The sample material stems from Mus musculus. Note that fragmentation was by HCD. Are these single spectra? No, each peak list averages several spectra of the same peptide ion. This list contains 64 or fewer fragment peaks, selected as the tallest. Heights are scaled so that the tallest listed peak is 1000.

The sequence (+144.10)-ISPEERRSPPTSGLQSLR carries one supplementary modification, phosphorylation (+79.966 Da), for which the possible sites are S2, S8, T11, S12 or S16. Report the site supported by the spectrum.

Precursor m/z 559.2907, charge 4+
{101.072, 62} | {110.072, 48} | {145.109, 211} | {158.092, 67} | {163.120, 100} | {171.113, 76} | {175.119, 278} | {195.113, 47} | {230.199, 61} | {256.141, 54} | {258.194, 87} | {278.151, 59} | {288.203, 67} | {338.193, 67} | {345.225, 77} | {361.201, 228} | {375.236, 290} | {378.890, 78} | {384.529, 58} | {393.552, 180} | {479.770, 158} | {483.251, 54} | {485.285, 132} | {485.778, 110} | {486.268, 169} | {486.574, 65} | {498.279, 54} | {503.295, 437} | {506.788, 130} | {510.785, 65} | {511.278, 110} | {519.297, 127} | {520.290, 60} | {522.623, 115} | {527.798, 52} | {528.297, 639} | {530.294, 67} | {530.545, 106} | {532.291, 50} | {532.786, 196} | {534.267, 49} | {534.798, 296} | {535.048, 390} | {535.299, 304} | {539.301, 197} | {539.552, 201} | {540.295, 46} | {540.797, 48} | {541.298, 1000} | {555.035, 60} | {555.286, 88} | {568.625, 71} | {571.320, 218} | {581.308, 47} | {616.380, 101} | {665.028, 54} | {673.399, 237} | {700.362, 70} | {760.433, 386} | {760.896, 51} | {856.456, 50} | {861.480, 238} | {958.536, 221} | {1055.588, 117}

The residue carrying it is S8: (+144.10)-ISPEERRS(+79.97)PPTSGLQSLR. y10++ at 528.297, y8 at 861.480 and y9 at 958.536 will fit S8 but will not fit T11. It is S8, and not S12, that fits y10++ at 528.297, y7 at 760.433 and y8 at 861.480. A modification at S8 accounts for b7++ at 506.788, y14+++ at 555.286 and b4 at 571.320, whereas one at S2 does not.

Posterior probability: 0.99
Fragment assignments:
101.072: Imm-Q
145.109: cleaved tag
158.092: y1-NH3
171.113: internal-GL
175.119: y1
195.113: internal-PP
230.199: a1
258.194: b1
288.203: y2
338.193: b7+++
345.225: b2
375.236: y3
479.770: y9++
485.285: y4-H2O
486.268: y4-NH3
498.279: b7-NH3++
503.295: y4
506.788: b7++
519.297: y10-H2O++
528.297: y10++
534.798: p-H3PO4++++
535.048: p-H3PO4++++ isotope
535.299: p-H3PO4++++ 2nd isotope
541.298: b8-H3PO4++
555.035: p-NH3++++
555.286: y14+++
571.320: b4
616.380: y5
673.399: y6
700.362: b5
760.433: y7
760.896: b13-H3PO4++
861.480: y8
958.536: y9
1055.588: y10